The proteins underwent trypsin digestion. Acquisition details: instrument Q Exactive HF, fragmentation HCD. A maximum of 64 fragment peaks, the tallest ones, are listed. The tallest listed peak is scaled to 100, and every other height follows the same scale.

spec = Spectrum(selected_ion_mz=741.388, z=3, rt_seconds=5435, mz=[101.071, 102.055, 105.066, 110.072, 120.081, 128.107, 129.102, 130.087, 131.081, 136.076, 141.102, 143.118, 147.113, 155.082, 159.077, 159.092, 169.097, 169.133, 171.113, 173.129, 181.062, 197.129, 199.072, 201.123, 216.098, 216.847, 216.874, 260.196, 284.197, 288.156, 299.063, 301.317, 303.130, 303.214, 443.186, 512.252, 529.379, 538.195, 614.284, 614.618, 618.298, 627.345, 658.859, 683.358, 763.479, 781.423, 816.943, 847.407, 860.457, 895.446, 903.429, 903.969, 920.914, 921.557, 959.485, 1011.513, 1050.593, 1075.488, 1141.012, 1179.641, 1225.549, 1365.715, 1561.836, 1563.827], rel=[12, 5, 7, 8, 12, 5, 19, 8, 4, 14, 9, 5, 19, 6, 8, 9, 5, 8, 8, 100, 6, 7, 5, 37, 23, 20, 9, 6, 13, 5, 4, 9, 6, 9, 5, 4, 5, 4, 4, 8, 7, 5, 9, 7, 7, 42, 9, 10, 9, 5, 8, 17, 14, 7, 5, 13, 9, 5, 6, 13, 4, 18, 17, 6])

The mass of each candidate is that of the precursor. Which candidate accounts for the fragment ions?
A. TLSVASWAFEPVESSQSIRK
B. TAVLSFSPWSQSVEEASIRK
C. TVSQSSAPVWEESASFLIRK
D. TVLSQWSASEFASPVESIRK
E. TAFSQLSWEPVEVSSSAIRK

It is C, TVSQSSAPVWEESASFLIRK.

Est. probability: 0.99
Labelled peaks:
* 147.11 = y1+
* 303.21 = y2+
* 529.38 = y4+
* 763.48 = y6+
* 921.56 = y8+
* 1050.59 = y9+
* 1179.64 = y10+
* 1365.72 = y11+
* 683.36 = y11++
* 1561.84 = y13+
* 781.42 = y13++
* 816.94 = y14++
* 860.46 = y15++
* 903.97 = y16++
* 1011.51 = y18++
* 201.12 = b2+
* 288.16 = b3+
* 129.10 = y1-H2O+
* 130.09 = y1-NH3+
* 895.45 = y16-NH3++
* 959.49 = y17-NH3++
* 173.13 = a2+
* 131.08 = internal-SA-CO
* 141.10 = internal-AP-CO
* 159.08 = internal-SA
* 169.10 = internal-AP
* 169.13 = internal-PV-CO
* 197.13 = internal-PV
* 216.10 = internal-SQ
* 303.13 = internal-SQS
* 512.25 = internal-PVWE
* 101.07 = Imm-Q
* 102.06 = Imm-E
* 120.08 = Imm-F
* 159.09 = Imm-W